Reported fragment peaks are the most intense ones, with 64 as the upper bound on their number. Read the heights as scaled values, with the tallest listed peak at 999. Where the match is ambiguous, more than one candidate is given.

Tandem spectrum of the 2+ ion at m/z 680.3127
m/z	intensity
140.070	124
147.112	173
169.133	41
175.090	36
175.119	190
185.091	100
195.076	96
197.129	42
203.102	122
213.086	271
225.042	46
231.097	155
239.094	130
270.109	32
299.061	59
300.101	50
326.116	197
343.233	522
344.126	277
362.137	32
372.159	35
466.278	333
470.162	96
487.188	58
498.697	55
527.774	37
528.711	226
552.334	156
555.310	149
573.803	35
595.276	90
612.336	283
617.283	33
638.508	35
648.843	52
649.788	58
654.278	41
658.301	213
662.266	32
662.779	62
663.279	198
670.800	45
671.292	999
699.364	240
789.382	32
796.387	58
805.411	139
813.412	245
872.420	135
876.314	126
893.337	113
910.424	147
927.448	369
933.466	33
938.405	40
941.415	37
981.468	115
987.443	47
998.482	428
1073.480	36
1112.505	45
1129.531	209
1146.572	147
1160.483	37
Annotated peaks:
147.112,y1
169.133,internal-PV-CO
197.129,internal-PV
203.102,a2
213.086,b2-H2O
231.097,b2
270.109,internal-GPD
343.233,y3
344.126,b3-H2O
362.137,b3
555.310,y5
612.336,y6
699.364,y7
796.387,y8-NH3
813.412,y8
910.424,y9-NH3
927.448,y9
981.468,y10-NH3
998.482,y10
1112.505,y11-NH3
1129.531,y11
Candidate sequences:
1. ETMANNSGPDPVK - 99%
Modified residues: none
Monoisotopic mass: 1358.6136 Da
Precursor mass error: -2.0 ppm
Bond coverage: 9 of 12
Protein: MAP7 domain-containing protein 1 (Map7d1, A0A8I5ZM56)
Residues: 743-755
Organism: Rattus norvegicus

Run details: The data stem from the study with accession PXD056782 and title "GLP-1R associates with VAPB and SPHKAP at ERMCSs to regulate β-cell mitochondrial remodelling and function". Organism: Rattus norvegicus. Sample conditions: material: beta cell line (insulinoma cells); extract: anti-FLAG co-immunoprecipitate, on-bead tryptic digest. The digestion used trypsin. Precursors were fragmented using HCD; instrument: Q Exactive.